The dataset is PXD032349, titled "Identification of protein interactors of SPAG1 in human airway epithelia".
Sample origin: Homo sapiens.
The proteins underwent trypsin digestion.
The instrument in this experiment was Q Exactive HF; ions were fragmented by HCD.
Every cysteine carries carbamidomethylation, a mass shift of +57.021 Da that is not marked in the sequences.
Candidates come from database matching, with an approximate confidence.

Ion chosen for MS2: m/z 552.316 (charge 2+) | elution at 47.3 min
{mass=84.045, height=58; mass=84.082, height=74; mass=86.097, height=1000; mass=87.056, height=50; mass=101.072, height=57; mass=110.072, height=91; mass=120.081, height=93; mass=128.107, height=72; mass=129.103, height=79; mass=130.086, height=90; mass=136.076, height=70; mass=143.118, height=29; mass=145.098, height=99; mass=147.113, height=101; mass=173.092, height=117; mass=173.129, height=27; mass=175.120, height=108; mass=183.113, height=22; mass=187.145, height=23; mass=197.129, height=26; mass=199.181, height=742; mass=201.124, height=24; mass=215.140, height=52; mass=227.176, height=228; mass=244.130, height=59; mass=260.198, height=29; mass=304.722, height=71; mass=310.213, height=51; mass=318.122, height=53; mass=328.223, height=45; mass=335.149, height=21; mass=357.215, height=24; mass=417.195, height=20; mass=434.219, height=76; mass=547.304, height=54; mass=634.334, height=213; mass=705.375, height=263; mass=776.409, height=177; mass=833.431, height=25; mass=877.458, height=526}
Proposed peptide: LITAASLVCR
Chance of being right: 99%
Bond coverage: 8 of 9
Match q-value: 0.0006
Protein match: RuvB-like 2 (RUVBL2, Q9Y230)
Residues: 405-414
Taxon: Homo sapiens
Peptide ends: one end was not made by the enzyme
Order taken from the database: none
Interpreted peaks: {"imm(L/I)": 86.10, "internal-TA-CO": 145.10, "internal-TA": 173.09, "internal-SL-CO": 173.13, "y1": 175.12, "internal-SL-H2O": 183.11, "internal-IT-CO": 187.15, "internal-IT-H2O": 197.13, "a2": 199.18, "internal-SL": 201.12, "internal-IT": 215.14, "b2": 227.18, "internal-TAA": 244.13, "b3-H2O": 310.21, "y2-NH3": 318.12, "b3": 328.22, "y2": 335.15, "internal-ITAA": 357.22, "y3-NH3": 417.20, "y3": 434.22, "y4": 547.30, "y5": 634.33, "y6": 705.38, "y7": 776.41, "y8": 877.46}